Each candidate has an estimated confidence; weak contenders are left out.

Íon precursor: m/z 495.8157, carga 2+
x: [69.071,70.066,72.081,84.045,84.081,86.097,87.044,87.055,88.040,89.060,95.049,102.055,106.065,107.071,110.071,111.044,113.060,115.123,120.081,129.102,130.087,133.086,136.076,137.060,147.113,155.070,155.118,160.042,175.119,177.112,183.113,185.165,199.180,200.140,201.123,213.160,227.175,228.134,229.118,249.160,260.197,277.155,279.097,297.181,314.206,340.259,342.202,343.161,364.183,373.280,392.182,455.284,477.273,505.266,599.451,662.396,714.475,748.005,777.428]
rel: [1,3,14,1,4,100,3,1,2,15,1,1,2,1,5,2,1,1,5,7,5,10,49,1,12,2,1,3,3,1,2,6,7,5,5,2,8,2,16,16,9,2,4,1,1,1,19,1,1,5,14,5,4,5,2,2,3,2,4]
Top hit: LYDLIIIK - 0.95
PTMs: none; Elemental formula: C49H83N9O12; Calculated mass: 989.6161 Da; Precursor mass error: +0.7 ppm; Explained intensity: 74%; Backbone bonds with an ion: 6 of 7; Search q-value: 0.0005; Protein: Novel putative transporter 1, putative (PF3D7_0104800, Q8I291); Observed mass: 989.617 Da; Residues whose order the peaks leave open: L1-Y2
Explained peaks:
86.097 → immonium L/I
136.076 → immonium Y
342.202 → int(DLI)
229.118 → int(DL)
249.160 → a2+
392.182 → b3+
147.113 → y1+
260.197 → y2+
227.175 → int(LI)
199.180 → int(LI-CO)
129.102 → y1-H2O+
373.280 → y3+
130.087 → y1-NH3+
201.123 → int(DL-CO)
455.284 → int(DLII)
505.266 → b4+
279.097 → int(YD)
477.273 → a4+
84.081 → immonium K-NH3
714.475 → y6+
88.040 → immonium D
277.155 → b2+
599.451 → y5+
340.259 → int(LII)
364.183 → a3+

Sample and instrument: The sample was prepared from Plasmodium falciparum 3D7. Sample details: genotype: episomal PfRbx1-myc expression; treatment: Myc-Trap immunoprecipitation; extract: anti-Myc immunoprecipitate eluate. The proteins were cleaved with trypsin. The spectra come from Q Exactive HF, and fragmentation was by HCD.